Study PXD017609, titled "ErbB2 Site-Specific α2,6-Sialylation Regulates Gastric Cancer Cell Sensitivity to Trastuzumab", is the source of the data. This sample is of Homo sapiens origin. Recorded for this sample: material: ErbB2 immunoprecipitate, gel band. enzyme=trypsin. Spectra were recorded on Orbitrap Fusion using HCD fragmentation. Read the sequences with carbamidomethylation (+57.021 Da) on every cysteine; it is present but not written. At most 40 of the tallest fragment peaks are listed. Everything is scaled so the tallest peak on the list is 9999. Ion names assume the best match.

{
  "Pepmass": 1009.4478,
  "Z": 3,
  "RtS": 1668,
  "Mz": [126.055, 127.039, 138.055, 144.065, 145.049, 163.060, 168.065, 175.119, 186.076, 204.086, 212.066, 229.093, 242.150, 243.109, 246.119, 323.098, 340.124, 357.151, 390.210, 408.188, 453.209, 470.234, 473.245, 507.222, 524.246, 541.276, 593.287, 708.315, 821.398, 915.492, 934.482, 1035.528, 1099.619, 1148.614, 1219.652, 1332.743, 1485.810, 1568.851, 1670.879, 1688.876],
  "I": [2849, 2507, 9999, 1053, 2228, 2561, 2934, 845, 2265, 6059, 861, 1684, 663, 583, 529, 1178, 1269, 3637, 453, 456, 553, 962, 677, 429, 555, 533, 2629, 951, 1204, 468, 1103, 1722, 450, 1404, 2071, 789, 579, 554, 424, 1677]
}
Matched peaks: {"175.119": "y1 +R", "390.210": "y3 +TN", "229.093": "b2 +NN", "357.151": "b3 +Q", "470.234": "b4 +L", "541.276": "b5 +A", "212.066": "b2-NH3", "340.124": "b3-NH3", "453.209": "b4-NH3", "524.246": "b5-NH3", "138.055": "HexNAc fragment oxonium", "144.065": "HexNAc fragment oxonium", "168.065": "HexNAc-2H2O oxonium", "186.076": "HexNAc-H2O oxonium", "204.086": "HexNAc oxonium", "1485.810": "Y0", "1688.876": "Y1", "242.150": "internal QL", "243.109": "internal NQ"}
Possible peptides:
  NNQLALTLIDTN(HexNAc2Hex7)R [probable, 90%]
Mods: an N-glycan of composition HexNAc2Hex7 on N12
Molecular formula: C120H204N22O67
Bond coverage: 6 of 12
Organism: Homo sapiens
Measured neutral mass: 3025.322 Da